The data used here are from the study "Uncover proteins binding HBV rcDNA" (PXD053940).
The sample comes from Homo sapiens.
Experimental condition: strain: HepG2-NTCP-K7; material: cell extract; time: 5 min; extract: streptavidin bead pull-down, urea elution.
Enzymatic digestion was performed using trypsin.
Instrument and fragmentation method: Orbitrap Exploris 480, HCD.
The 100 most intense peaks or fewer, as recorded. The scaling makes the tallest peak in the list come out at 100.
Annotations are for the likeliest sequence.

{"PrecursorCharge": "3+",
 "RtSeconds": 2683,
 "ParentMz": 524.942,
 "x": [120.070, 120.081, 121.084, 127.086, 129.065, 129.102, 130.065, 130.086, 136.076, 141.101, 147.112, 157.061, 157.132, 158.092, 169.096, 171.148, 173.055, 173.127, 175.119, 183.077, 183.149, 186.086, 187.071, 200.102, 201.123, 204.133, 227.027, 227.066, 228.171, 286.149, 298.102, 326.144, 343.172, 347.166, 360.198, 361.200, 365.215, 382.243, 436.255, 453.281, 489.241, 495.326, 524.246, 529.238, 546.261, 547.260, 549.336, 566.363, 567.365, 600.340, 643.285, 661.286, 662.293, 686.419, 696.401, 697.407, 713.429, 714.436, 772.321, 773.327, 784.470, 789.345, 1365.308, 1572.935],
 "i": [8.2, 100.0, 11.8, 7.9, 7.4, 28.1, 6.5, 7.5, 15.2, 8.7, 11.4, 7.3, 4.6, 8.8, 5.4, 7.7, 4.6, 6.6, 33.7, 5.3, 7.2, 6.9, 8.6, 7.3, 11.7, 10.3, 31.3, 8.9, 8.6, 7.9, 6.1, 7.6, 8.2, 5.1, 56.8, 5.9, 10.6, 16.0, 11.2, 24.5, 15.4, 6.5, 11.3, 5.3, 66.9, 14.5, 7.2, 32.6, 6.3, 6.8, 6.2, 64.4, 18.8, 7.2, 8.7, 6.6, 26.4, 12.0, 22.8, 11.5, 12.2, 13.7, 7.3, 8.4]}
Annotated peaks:
y1 +R: 175.12
y3 +GQ: 360.20
y4 +E: 489.24
y5 +G: 546.26
y6 +D: 661.29
y7 +Q: 789.35
b4: 453.28
b5 +I: 566.36
b6 +F: 713.43
b7 +A: 784.47
y1-NH3: 158.09
y2-NH3: 286.15
y3-NH3: 343.17
y5-NH3: 529.24
y6-H2O: 643.29
y7-NH3: 772.32
b4-NH3: 436.26
b5-NH3: 549.34
b6-NH3: 696.40
internal DG: 173.06
internal GQ: 186.09
internal GE: 187.07
internal AQ: 200.10
imm(F): 120.08
imm(F) M+1: 121.08
y3 M+1: 361.20
y5 M+1: 547.26
b5 M+1: 567.37
y6 M+1: 662.29
b6-NH3 M+1: 697.41
b6 M+1: 714.44
y7-NH3 M+1: 773.33
Call: [Carbamyl]-APLKIFAQDGEGQR
Match probability: 0.55
Could also be: APLK[Carbamyl]IFAQDGEGQR, 0.30
Localization is not certain.
Source protein: Filamin-B (FLNB, O75369)
Precursor neutral mass: 1571.804 Da